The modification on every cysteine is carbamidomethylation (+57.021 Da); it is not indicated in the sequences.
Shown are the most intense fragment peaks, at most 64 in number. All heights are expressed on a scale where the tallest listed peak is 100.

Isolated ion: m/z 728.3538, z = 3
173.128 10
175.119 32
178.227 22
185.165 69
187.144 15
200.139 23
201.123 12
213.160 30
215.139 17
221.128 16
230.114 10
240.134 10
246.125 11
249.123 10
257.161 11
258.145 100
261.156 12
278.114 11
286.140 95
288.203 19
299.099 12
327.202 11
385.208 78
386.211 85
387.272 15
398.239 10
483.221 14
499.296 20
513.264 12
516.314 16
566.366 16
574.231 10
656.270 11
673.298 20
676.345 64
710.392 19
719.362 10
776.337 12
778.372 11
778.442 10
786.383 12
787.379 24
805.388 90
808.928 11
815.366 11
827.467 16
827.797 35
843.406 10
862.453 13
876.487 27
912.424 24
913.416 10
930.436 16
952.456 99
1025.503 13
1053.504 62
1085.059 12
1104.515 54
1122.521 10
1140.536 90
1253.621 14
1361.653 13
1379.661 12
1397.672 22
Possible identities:
- IVNADCIGSLSTFECEVIR, probability 0.99
Modified residues: only the fixed ones | Molecular formula: C92H151N25O32S2 | Calculated monoisotopic mass: 2182.0398 Da | Bonds covered: 17 of 18 | Observed mass: 2182.040 Da | Residues whose order the peaks leave open: I1-V2
Peak identities: 258.145 -> int IGS; 952.456 -> y(7); 805.388 -> y(6); 1140.536 -> y(9); 185.165 -> a(2); 676.345 -> y(5); 1053.504 -> y(8); 175.119 -> y(1); 213.160 -> b(2); 787.379 -> y(6)-H2O; 912.424 -> b(9)-H2O; 1397.672 -> y(12); 673.298 -> b(6); 288.203 -> y(2); 930.436 -> b(9); 516.314 -> y(4); 221.128 -> int TF-CO; 387.272 -> y(3); 1253.621 -> y(10); 1361.653 -> b(13)-NH3; 1025.503 -> b(10)-H2O; 201.123 -> int SL; 786.383 -> b(7); 513.264 -> b(5); 1379.661 -> y(12)-H2O; 656.270 -> b(6)-NH3; 327.202 -> b(3); 173.128 -> int SL-CO; 249.123 -> int TF; 398.239 -> b(4); 240.134 -> int IGS-H2O; 843.406 -> b(8); 1122.521 -> y(9)-H2O; 913.416 -> b(9)-NH3

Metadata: Organism: Plasmodium berghei anka. Sample conditions: strain: ANKA; extract: anti-HA co-immunoprecipitation.